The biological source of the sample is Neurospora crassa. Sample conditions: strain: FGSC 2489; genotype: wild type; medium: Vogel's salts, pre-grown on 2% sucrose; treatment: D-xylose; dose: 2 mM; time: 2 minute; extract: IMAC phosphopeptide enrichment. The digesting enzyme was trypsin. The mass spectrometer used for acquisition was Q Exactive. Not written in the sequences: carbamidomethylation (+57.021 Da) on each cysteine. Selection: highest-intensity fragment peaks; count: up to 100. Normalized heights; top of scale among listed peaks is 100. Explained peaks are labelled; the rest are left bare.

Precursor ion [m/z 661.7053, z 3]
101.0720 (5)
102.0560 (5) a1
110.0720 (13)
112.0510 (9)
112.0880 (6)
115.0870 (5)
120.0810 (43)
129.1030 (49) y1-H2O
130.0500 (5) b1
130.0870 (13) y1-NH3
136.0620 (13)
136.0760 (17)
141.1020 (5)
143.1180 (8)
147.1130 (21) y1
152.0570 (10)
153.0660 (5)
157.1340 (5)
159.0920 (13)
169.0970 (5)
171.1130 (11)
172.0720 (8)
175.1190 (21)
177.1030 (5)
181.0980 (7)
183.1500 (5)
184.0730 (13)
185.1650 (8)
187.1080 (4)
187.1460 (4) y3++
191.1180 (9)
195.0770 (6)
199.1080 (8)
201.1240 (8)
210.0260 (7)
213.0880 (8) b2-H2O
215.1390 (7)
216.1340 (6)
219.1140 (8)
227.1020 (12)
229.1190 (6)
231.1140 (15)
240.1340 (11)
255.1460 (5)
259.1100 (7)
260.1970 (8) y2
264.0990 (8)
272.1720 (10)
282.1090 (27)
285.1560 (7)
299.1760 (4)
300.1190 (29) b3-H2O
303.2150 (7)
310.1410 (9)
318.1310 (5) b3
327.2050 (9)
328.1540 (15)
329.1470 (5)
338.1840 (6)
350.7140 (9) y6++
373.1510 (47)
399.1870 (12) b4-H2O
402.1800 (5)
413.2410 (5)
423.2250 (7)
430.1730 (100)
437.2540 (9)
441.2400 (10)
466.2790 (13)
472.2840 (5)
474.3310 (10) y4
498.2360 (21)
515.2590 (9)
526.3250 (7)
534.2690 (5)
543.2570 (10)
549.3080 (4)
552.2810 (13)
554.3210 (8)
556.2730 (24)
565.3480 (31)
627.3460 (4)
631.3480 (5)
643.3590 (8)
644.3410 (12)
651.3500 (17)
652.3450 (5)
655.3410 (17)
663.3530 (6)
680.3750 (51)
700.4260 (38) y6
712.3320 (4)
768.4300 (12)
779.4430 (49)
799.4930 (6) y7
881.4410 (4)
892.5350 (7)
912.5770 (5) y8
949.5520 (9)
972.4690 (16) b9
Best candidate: (+42.01)-STSVPTKNDVLVPETLLK
Confidence: high, 99%
Close rivals: none found
Modifications: acetylation on the N-terminus | Calculated monoisotopic mass: 1982.0936 Da | Matched intensity: 19% | Bonds covered: 10 of 17 | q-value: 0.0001 | Taxon: Neurospora crassa | Residues whose order the peaks leave open: T2-S3, V4-D9, P13-E14